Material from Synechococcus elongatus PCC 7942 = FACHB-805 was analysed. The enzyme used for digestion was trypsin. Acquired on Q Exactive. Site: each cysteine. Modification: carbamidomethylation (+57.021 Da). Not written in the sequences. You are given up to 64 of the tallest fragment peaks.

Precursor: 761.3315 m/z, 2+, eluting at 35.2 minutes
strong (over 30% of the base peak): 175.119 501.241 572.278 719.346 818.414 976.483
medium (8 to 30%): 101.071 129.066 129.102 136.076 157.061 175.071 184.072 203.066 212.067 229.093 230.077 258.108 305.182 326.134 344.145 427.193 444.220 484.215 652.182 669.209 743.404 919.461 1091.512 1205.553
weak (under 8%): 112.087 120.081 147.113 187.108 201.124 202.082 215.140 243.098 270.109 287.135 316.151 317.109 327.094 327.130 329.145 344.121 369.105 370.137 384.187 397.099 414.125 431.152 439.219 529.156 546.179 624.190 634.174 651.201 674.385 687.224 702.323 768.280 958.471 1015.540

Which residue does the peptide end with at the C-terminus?
The residue is arginine (R).

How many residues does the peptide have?
Residue count: 15.

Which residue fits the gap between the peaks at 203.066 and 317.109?
The observed gap, 114.043, agrees with the residue mass of asparagine (N), 114.043.

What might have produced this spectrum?
SDNNDGTVFAGPGDR
Estimated confidence: 99%

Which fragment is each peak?
y7 719.346; y5 501.241; y6 572.278; y1 175.119; y8 818.414; y10 976.483; y4 444.220; y11 1091.512; y5-NH3 484.215; y9 919.461; y4-NH3 427.193; b2 203.066; AG-CO internal 101.071; NN internal 229.093; y12 1205.553; AG internal 129.066; a2 175.071; DN internal 230.077; b5-NH3 529.156; b3 317.109; DNN internal 344.121; TV internal 201.124; imm R-NH3 112.087; b4-NH3 414.125; b5 546.179; b4 431.152; imm F 120.081; GPGD internal 327.130; y7-NH3 702.323; y10-H2O 958.471; DN-CO internal 202.082; PGD internal 270.109; b7-NH3 687.224

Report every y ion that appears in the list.
y1, y4, y5, y6, y7, y8, y9, y10, y11 and y12.